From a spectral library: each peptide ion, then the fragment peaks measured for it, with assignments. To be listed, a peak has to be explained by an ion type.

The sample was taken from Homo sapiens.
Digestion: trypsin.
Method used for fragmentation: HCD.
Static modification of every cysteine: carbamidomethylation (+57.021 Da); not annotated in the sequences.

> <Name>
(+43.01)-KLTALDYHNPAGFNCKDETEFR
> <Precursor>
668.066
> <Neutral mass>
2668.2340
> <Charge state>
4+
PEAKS
120.080 ... 364 imm(F) / 133.043 ... 83 imm(C(cam)) / 136.075 ... 331 imm(Y) / 172.108 ... 109 b1+
175.119 ... 304 y1+ / 226.118 ... 170 y3++ / 267.181 ... 96 b2-H2O+ / 268.165 ... 191 b2-NH3+
285.192 ... 177 b2+ / 322.187 ... 464 y2+ / 401.203 ... 100 int TALD / 415.172 ... 163 int YHN
416.156 ... 81 int DYH / 451.229 ... 91 y3+ / 462.724 ... 156 y7++ / 484.745 ... 146 b8-NH3++
487.228 ... 82 int PAGFN / 530.200 ... 94 int DYHN / 541.765 ... 239 b9-NH3++ / 542.737 ... 109 y8++
552.276 ... 333 y4+ / 599.759 ... 155 y9++ / 662.289 ... 123 y16+++ / 681.318 ... 459 y5+
701.807 ... 362 y11++ / 737.326 ... 280 y12++ / 762.003 ... 188 y19+++ / 777.336 ... 113 y13-NH3++
785.849 ... 945 y13++ / 795.688 ... 211 y20+++ / 796.345 ... 999 y6+ / 831.422 ... 110 b7-NH3+
834.355 ... 87 y14-NH3++ / 842.870 ... 269 y14++ / 902.888 ... 69 y15-NH3++ / 911.398 ... 84 y15++
924.445 ... 247 y7+ / 992.930 ... 85 y16++ / 1084.466 ... 179 y8+ / 1198.505 ... 183 y9+
1402.589 ... 175 y11+ / 1473.632 ... 83 y12+ / 1570.684 ... 135 y13+
How sure: firm, 99%

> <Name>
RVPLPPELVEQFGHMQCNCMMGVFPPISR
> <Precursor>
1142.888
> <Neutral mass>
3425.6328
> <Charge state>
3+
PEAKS
256.176 ... 46 b2+ / 262.150 ... 77 y2+ / 438.319 ... 58 a4+ / 451.773 ... 70 b8++
466.312 ... 286 b4+ / 472.285 ... 91 y4+ / 552.318 ... 56 y5-NH3+ / 569.339 ... 999 y5+
716.412 ... 364 y6+ / 789.451 ... 65 b7+ / 800.432 ... 184 b14++ / 800.932 ... 220 b14++ isotope
865.957 ... 51 b15++ / 866.453 ... 85 b15++ isotope / 872.495 ... 221 y8+ / 902.546 ... 74 b8+
929.975 ... 148 b16++ / 1003.539 ... 51 y9+ / 1130.637 ... 163 b10+ / 1134.587 ... 64 y10+
1258.739 ... 51 b11+ / 1294.619 ... 73 y11+ / 1306.613 ... 73 b22++ / 1405.778 ... 74 b12+
1408.646 ... 77 y12+ / 1429.650 ... 183 b24++ / 1462.787 ... 181 b13+ / 1568.667 ... 87 y13+
1696.741 ... 152 y14+ / 1827.750 ... 70 y15+
How sure: firm, 99%

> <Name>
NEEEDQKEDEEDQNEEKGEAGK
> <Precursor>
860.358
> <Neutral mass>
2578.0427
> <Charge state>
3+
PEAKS
102.055 ... 104 imm(E) / 129.102 ... 109 y1-H2O+ / 147.112 ... 68 y1+ / 204.135 ... 82 y2+
216.098 ... 238 a2+ / 226.083 ... 223 b2-H2O+ / 244.092 ... 598 b2+ / 275.171 ... 294 y3+
373.133 ... 209 b3+ / 461.239 ... 191 y5+ / 502.180 ... 86 b4+ / 536.265 ... 71 y10-H2O++
536.754 ... 114 y10-NH3++ / 545.266 ... 67 y10++ / 545.769 ... 69 y10++ isotope / 589.330 ... 208 y6+
617.207 ... 78 b5+ / 667.295 ... 111 y12++ / 854.347 ... 271 precursor-H2O+++ / 854.684 ... 999 precursor-NH3+++
917.887 ... 91 y16++ / 961.462 ... 103 y9+ / 973.415 ... 95 y17-NH3++ / 981.922 ... 247 y17++
1030.421 ... 69 y18-H2O++ / 1039.454 ... 247 y18++ / 1103.982 ... 327 y19++ / 1159.475 ... 77 y20-H2O++
1168.479 ... 225 y20++ / 1168.990 ... 360 y20++ isotope / 1216.962 ... 67 b21++ / 1490.517 ... 80 b12+
How sure: firm, 99%